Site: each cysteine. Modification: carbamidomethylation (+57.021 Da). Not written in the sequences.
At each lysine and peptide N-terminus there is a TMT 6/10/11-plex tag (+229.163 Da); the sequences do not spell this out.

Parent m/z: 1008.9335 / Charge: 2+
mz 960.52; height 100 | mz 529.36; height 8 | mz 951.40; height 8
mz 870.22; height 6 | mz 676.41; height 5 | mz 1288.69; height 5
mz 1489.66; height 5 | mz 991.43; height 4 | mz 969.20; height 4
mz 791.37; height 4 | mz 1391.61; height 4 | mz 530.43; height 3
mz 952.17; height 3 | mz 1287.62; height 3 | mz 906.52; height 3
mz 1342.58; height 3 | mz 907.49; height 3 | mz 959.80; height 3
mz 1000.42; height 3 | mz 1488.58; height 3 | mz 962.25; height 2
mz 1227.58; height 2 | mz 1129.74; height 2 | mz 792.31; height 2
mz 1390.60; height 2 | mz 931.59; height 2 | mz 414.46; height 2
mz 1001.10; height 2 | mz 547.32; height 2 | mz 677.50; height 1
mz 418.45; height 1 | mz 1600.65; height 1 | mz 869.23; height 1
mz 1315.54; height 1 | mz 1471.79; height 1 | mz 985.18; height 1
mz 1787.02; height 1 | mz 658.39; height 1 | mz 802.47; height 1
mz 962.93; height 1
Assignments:
y5 547.32
y6 +E 676.41
y7 +D 791.37
y8 +D 906.52
y13 1488.58
b3 +IAD 529.36
b6 +SSV 802.47
y13-H3PO4 1390.60
b3+i 530.43
y6+i 677.50
y7+i 792.31
Proposed peptides:
1. IADSSVQT[Phospho]DDEEGEGR	70%
2. IADSS[Phospho]VQTDDEEGEGR	15%
3. IADS[Phospho]SVQTDDEEGEGR	5%
Species: Mus musculus
Neutral mass: 2015.852 Da

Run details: The sample is from Mus musculus. Experimental condition: material: striatum; treatment: L-DOPA; extract: phosphopeptide enrichment (Fe-NTA). The enzyme used for digestion was trypsin. Peptides were fragmented with CID and the spectra were recorded on Orbitrap Fusion. Expect fragment mass errors of up to 0.5 m/z.